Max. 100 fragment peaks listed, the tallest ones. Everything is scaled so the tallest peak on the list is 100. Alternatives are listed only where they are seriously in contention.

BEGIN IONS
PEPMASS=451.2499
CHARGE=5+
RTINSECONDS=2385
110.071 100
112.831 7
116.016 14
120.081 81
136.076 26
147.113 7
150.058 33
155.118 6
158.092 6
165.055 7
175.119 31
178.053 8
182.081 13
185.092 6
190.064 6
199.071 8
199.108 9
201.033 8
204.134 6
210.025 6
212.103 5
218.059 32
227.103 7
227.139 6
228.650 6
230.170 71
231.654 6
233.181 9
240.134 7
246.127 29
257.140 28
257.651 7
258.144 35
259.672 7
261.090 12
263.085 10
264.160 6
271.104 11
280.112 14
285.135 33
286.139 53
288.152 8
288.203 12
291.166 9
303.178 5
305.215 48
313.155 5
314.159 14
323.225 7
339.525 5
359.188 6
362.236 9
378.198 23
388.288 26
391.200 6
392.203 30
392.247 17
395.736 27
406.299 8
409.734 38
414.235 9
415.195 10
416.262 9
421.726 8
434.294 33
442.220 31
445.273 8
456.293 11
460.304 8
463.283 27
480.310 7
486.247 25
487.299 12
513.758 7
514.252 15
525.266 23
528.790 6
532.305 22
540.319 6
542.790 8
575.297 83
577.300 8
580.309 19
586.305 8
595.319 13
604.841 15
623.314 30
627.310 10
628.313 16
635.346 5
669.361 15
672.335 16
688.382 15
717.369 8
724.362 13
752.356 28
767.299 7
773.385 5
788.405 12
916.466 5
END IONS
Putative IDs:
  [TMTpro]-GRYHPEEC[Carbamidomethyl]K[TMTpro]ALQR, probability 0.99
Modifications: a TMTpro tag on the N-terminus, carbamidomethylation on C8 and a TMTpro tag on K9; Elemental formula: C85[13C]14H160N26[15N]4O27S; Calculated monoisotopic mass: 2251.2141 Da; Precursor mass error: -0.4 ppm; Intensity explained: 20%; Cleavages seen: 11 of 12; Protein: Beta-1,4-galactosyltransferase 4 (B4galt4, Q9JJ04); Position in protein: 111-123; Species: Mus musculus
Assignments:
imm(H) 110.071
imm(Y) 136.076
y1-NH3 158.092
y1 175.119
b2++ 259.672
y2 303.178
tag ion 305.215
b1 362.236
b4++ 409.734
y3 416.262
y5++ 460.304
y4 487.299
y6++ 540.319
y7++ 604.841
y8++ 669.361

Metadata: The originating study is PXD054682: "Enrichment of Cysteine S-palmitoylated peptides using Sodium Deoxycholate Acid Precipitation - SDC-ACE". Species in the dataset: Acyrthosiphon pisum and Mus musculus. The sample: material: tissue membrane protein fraction (pooled TMT mix of six tissues); tmt channels: kidney, heart, brain, liver, brown adipose tissue, white adipose tissue (2 replicates each), tissue mixture; extract: SDC-ACE enriched de-palmitoylated peptides; method: TMTpro labelling, high pH RP fractionation, Orbitrap Exploris 480, HCD; fraction: high pH fraction 05. Digestion enzyme: trypsin. MS/MS fragmentation: HCD.